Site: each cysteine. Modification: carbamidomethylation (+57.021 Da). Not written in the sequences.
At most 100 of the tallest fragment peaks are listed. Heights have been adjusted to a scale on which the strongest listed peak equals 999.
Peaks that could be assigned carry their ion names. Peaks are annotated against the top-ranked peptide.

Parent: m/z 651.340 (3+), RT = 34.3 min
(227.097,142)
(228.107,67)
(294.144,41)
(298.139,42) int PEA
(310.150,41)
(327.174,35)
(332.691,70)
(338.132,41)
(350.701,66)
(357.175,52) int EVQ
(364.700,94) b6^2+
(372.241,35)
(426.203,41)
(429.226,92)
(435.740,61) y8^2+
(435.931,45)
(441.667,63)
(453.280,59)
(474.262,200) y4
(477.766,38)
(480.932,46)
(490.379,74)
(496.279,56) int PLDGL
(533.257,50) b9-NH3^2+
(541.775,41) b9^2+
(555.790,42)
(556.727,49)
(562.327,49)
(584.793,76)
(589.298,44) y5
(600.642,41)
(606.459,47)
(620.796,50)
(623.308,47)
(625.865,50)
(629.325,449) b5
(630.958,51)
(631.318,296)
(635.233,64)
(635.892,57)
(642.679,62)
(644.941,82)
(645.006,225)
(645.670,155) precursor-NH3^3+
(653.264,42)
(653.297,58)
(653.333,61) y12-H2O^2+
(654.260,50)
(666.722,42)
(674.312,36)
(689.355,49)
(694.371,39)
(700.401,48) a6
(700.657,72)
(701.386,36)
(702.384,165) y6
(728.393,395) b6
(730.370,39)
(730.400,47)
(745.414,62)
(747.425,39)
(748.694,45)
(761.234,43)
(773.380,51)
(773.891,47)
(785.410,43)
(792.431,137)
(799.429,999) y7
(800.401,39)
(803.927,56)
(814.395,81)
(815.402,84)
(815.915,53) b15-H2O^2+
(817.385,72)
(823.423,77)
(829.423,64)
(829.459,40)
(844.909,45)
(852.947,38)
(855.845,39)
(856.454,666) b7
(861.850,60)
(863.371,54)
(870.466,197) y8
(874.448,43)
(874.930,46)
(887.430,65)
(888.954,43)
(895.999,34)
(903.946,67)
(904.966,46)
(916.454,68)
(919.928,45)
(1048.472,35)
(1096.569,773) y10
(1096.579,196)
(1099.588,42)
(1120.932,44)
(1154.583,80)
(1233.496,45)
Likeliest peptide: TRIEEVQPEAPLDGLER
Certainty: secure, 99%
Calculated monoisotopic mass: 1951.0011 Da
Species: Caulobacter vibrioides
Observed mass: 1950.998 Da
Residues whose order the peaks leave open: T1-E5, P8-E9, G14-R17

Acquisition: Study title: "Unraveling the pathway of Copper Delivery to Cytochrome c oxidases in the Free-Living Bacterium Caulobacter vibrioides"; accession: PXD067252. The specimen is from Caulobacter vibrioides NA1000. The protease used was trypsin. Instrument: timsTOF Pro.